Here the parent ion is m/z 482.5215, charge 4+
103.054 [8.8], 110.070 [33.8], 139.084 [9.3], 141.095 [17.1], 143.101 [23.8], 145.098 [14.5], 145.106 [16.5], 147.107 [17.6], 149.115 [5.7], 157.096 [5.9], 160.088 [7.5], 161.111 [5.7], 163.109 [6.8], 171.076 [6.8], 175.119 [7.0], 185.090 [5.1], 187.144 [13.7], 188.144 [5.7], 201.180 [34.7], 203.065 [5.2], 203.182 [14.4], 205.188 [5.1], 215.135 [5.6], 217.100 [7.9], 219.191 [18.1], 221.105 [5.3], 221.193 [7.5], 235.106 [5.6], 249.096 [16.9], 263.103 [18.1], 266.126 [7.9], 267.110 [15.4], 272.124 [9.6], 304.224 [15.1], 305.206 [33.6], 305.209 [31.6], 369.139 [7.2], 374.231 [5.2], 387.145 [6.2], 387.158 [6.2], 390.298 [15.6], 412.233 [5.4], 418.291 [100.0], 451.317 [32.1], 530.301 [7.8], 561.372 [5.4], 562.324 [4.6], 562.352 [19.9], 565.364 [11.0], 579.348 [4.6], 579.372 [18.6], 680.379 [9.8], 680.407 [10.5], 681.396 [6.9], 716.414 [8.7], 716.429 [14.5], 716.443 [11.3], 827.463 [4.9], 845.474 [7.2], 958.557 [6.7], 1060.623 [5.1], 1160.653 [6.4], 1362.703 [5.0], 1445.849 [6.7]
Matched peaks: 451.317 [y1 +K(itraq8)], 579.372 [y2 +Q], 716.429 [y3 +H], 845.474 [y4 +E], 958.557 [y5 +L], 530.301 [y6²⁺ +T], 1160.653 [y7 +T], 1362.703 [y9 +DS], 418.291 [b1 +(itraq8)-L], 565.364 [b2 +F], 680.379 [b3 +D], 562.352 [y2-NH3], 827.463 [y4-H2O], 390.298 [a1], 110.070 [imm(H)], 305.209 [tag ion]
Candidate: (itraq8)-LFDSTTLEHQK(itraq8) - firm
PTMs: an iTRAQ 8-plex tag on the N-terminus and an iTRAQ 8-plex tag on K11 | Molecular formula: C72[13C]14H139N21[15N]2O26 | Monoisotopic mass: 1926.0672 Da | Mass error: -5.3 ppm | Bond coverage: 10 of 10 | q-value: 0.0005 | Protein: Eukaryotic translation initiation factor 3 subunit I (Eif3i, Q9QZD9) | Neutral mass: 1926.057 Da

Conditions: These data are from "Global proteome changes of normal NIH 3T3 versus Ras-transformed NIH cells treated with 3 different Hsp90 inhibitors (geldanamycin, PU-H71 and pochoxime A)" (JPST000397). The sample derives from Mus musculus. Sample conditions: material: cultured fibroblast cells; time: 24 h treatment; medium: DMEM with 10% fetal bovine serum; mixed in run: normal NIH-3T3 and Ras-transformed NIH-3T3 cells treated with vehicle (DMSO), geldanamycin, PU-H71 or pochoxime A. Proteins were proteolysed with trypsin. What were the spectra measured on? TripleTOF 5600.